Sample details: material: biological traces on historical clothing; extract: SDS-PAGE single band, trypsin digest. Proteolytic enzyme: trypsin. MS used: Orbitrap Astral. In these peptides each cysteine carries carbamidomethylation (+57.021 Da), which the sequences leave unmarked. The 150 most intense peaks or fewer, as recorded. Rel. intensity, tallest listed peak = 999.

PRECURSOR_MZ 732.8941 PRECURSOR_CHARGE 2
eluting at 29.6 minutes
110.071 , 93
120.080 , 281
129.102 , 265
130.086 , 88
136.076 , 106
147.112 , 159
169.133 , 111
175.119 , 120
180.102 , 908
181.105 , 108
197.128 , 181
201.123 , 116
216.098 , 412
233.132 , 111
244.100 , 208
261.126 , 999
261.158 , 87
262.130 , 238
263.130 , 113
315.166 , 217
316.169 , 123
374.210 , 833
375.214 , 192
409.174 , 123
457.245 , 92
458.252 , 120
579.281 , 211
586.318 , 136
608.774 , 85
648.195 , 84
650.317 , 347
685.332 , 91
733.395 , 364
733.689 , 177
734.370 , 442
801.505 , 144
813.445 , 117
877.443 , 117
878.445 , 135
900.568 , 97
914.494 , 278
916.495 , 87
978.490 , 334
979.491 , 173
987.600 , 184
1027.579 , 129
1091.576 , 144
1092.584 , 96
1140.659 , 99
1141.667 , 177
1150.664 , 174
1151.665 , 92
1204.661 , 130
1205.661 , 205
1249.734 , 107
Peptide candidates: {"LM[Oxidation]LLTNIAGLM[Oxidation]DK": "99%"}
Elemental formula: C63H113N15O20S2
Calculated mass: 1463.7728 Da
Mass error: +0.6 ppm
Explained intensity: 48%
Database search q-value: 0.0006
Precursor neutral mass: 1463.774 Da
Order taken from the database: L1-M2, N6-I7, G9-L10, M11-D12
What each peak is: y1-H2O (129.102), y1-NH3 (130.086), y1 (147.112), b2-CH4SO (197.128), a2 (233.132), b2 (261.126), b2 iso1 (262.130), b3 (374.210), b3 iso1 (375.214), y3 (409.174), y5 (579.281), y6-CH4SO (586.318), y6 (650.317), y8-CH4SO (813.445), y8 (877.443), y9-CH4SO (914.494), y9 (978.490), y9 iso1 (979.491), y10-CH4SO (1027.579), y10 (1091.576), y10 iso1 (1092.584), y11-CH4SO (1140.659), y11 (1204.661)